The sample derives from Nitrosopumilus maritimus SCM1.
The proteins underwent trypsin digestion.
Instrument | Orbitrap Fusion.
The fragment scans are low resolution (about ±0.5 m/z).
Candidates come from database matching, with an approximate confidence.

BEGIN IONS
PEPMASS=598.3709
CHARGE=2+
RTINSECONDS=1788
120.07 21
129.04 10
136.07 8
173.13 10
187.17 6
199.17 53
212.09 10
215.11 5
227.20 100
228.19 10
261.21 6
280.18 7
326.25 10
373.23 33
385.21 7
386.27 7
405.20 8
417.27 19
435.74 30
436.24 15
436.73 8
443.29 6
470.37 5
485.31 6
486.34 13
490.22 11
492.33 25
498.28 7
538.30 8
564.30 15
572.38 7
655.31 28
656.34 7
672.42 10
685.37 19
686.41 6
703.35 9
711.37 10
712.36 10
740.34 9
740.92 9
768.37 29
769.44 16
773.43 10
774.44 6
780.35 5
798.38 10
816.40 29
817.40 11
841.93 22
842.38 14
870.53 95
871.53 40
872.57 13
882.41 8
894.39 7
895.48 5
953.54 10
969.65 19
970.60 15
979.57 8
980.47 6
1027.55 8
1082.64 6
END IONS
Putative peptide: ILVPTSVLPEK [99%]
Modifications: none
Elemental formula: C56H98N12O16
Mass error: +4.1 ppm
Matched intensity: 44%
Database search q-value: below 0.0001
Protein: UDP-N-acetylglucosamine 2-epimerase domain-containing protein (Nmar_0147, A9A1S6)
Protein positions: 3-13
Species: Nitrosopumilus maritimus
Residues whose order the peaks leave open: S6-V7, P9-K11
Fragment assignments: y(1)-H2O+ (129.04); a(2)+ (199.17); b(2)+ (227.20); b(3)+ (326.25); y(3)+ (373.23); y(8)++ (435.74); y(9)++ (485.31); y(4)+ (486.34); y(6)+ (672.42); y(7)+ (773.43); y(7)+ isotope (774.44); y(8)+ (870.53); y(8)+ isotope (871.53); y(9)+ (969.65); y(10)+ (1082.64)